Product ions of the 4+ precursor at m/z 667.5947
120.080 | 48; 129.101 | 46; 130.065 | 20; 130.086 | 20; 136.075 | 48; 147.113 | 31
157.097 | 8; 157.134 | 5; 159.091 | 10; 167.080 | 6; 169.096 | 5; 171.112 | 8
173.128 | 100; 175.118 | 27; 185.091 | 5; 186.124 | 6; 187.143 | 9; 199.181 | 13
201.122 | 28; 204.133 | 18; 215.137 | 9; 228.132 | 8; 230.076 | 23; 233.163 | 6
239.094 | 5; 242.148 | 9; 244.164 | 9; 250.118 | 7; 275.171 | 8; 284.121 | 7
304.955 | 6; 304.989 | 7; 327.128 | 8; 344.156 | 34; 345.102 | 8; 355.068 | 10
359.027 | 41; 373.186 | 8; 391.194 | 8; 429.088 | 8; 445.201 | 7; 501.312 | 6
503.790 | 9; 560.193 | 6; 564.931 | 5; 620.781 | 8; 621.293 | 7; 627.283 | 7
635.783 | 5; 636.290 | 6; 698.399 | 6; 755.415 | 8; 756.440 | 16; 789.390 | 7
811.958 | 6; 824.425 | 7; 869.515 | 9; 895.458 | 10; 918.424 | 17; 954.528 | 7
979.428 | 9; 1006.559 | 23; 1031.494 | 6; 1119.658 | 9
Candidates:
* TVNDDQSPSTLNYLIHLQERPVK | 0.90
Modified residues: none
Calculated monoisotopic mass: 2666.3664 Da
Intensity explained: 43%
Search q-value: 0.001
Protein's organism: Mus musculus
Precursor neutral mass: 2666.350 Da
Residues whose order the peaks leave open: T1-V2, N3-S7, P8-T10, Y13-L14, Q18-V22
Annotation: a2 = 173.128; Imm-Y = 136.075; y1-H2O = 129.101; y1 = 147.113; b2 = 201.122; y8 = 1006.559; y1-NH3 = 130.086; y6 = 756.440; y9 = 1119.658; y7 = 869.515; y8 2+ = 503.790; internal-LNY = 391.194; y12 2+ = 755.415; internal-NDD = 345.102; y16 2+ = 954.528; y11 2+ = 698.399; y13 2+ = 811.958

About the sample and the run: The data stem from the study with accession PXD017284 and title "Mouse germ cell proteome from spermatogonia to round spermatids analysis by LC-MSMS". The material is from Mus musculus. Recorded for this sample: material: male germ cells; fraction: fraction 3. Protease used: trypsin. Peptides were fragmented with HCD and the spectra were recorded on Q Exactive HF.